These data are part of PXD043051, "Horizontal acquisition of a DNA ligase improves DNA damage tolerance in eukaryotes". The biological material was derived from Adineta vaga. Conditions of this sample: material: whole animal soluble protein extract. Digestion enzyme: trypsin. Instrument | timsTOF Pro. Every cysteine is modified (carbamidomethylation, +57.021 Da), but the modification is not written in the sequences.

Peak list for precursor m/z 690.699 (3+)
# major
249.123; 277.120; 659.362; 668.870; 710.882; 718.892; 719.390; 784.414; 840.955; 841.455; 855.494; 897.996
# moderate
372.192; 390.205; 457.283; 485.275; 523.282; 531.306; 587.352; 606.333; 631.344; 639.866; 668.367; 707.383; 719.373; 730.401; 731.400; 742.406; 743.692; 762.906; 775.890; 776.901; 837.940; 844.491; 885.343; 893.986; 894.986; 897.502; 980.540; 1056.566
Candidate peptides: {"EFLIMTGIANHLAQGWIR": "confident"}
Mods: none
Matched intensity: 61%
Residues whose order the peaks leave open: E1-F2, I8-N10, H11-L12, G15-R18
Marked peaks: [(784.414, "y14++"), (719.390, "y13++ isotope"), (841.455, "y15++ isotope"), (718.892, "y13++"), (840.955, "y15++"), (897.996, "y16++ isotope"), (659.362, "y5"), (249.123, "a2"), (277.120, "b2"), (897.502, "y16++"), (372.192, "b3-H2O"), (390.205, "b3"), (639.866, "y11++"), (775.890, "y14-NH3++"), (485.275, "b4-H2O"), (730.401, "y6"), (980.540, "y8"), (531.306, "y4"), (631.344, "y11-NH3++"), (668.367, "y12++")]